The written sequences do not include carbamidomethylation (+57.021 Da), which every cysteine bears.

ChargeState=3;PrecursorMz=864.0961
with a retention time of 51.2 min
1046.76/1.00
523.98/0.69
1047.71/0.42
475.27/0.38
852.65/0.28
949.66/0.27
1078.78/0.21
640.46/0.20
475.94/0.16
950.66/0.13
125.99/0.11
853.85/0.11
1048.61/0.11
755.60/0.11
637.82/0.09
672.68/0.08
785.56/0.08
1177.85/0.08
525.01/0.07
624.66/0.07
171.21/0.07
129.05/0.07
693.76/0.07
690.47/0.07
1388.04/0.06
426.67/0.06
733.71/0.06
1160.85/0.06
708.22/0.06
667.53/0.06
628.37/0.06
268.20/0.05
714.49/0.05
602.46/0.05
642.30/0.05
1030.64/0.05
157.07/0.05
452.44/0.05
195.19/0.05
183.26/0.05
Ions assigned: 640.46 = y6, 755.60 = y7, 852.65 = y8, 949.66 = y9, 475.27 = y9++, 1046.76 = y10, 523.98 = y10++, 672.68 = y13++, 624.66 = b12++, 785.56 = y15-H2O++, 853.85 = y8 M+1, 950.66 = y9 M+1, 1047.71 = y10 M+1
Best hit: SSSTGNLLDKEDLALPPPDYGSASR
Conf.: 90%
Alternatives: none found
Modified residues: none | Elemental formula: C110H176N30O42 | Precursor mass error: +4.1 ppm | Cleavages seen: 6 of 24 | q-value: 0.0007

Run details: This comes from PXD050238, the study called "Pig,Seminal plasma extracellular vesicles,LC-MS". The material is from Sus scrofa domesticus. enzyme=trypsin. The instrument was Orbitrap Fusion, and the fragmentation method was HCD. The fragment scans are low resolution (about ±0.5 m/z).